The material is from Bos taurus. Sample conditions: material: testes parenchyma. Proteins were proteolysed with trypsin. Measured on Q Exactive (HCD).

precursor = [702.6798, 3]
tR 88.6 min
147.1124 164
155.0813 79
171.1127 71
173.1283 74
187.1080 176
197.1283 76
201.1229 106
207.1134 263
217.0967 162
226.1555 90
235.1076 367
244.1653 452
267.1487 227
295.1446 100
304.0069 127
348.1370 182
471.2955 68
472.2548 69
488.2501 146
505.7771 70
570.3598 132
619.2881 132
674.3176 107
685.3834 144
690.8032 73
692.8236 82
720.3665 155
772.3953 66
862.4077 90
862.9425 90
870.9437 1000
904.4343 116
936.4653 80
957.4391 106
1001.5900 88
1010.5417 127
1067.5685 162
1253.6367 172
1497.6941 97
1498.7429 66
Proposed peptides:
1) FSMPGFK(+58.01)GEGPEVDVNLPK (prob. 0.75)
2) anything else (prob. 0.25)
Matched peaks: 147.1124 y1; 244.1653 y2; 471.2955 y4; 570.3598 y5; 685.3834 y6; 1010.5417 y9; 505.7771 y9++; 1067.5685 y10; 1253.6367 y12; 720.3665 y13++; 870.9437 y16++; 936.4653 y17++; 235.1076 b2; 226.1555 y2-H2O; 217.0967 b2-H2O; 348.1370 b3-H2O; 207.1134 a2; 155.0813 int. PG; 488.2501 int. PGFK(+58.01); 674.3176 int. PGFK(+58.01)GE